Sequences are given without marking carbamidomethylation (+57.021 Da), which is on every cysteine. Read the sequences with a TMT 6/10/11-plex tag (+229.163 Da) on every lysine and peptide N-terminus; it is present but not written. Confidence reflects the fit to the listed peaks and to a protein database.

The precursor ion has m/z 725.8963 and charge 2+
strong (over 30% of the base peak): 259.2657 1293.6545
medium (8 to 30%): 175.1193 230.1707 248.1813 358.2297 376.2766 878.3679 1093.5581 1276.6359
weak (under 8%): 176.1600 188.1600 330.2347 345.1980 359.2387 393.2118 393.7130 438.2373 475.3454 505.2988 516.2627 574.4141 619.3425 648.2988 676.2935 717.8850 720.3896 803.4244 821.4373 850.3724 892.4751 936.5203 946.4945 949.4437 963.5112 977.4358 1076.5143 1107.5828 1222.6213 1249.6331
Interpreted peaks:
ion	m/z
y1	175.1193
y3	359.2387
y9	946.4945
y10	1093.5581
b1	358.2297
b2	505.2988
b3	619.3425
b4	720.3896
b5	821.4373
b6	892.4751
b7	963.5112
b5-H2O	803.4244
a1	330.2347
whole tag	230.1707
Match: QFNTTAAELAR, 99%
Calculated mass: 1449.7779 Da
Precursor error: +0.1 ppm
Matched intensity: 27%

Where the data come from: Taxon: Bacillus subtilis PY79. The sample: strain: PY79; material: mature spores; extract: high pH reversed-phase peptide fraction; fraction: 5. Cleavage enzyme: trypsin. The instrument used was Orbitrap Fusion.